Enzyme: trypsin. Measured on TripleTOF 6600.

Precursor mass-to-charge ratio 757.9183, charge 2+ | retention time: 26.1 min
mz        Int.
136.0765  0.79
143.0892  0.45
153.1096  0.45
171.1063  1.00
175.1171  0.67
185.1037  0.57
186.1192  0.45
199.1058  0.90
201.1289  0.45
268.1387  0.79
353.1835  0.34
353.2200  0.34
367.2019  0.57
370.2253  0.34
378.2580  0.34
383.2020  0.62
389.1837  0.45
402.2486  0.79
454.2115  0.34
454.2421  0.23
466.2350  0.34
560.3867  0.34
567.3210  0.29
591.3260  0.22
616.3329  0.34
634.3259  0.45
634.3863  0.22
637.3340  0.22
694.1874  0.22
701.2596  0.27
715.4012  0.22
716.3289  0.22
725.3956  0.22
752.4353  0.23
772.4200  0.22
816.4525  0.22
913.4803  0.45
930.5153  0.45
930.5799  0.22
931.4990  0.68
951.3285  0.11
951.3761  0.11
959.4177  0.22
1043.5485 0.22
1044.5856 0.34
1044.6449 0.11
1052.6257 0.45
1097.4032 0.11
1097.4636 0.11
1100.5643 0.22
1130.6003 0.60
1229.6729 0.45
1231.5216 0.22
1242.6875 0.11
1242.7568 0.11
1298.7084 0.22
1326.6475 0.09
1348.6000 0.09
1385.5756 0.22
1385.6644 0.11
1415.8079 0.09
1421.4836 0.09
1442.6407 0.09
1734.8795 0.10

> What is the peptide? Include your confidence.
TPSVSINTVVDLGGR (99%)

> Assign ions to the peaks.
mz,ion
175.1171,y1
402.2486,y4
616.3329,y6
715.4012,y7
816.4525,y8
1130.6003,y11
1229.6729,y12
199.1058,b2
913.4803,y9-NH3
1298.7084,y13-H2O
367.2019,b4-H2O
567.3210,b6-H2O
171.1063,a2

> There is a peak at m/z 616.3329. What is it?
m/z 616.3329 is due to y6, that is, the last 6 residues (VDLGGR), charge 1+.

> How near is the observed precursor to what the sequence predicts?
Calculated m/z 757.9123 implies an error of +7.9 ppm.

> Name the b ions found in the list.
b2.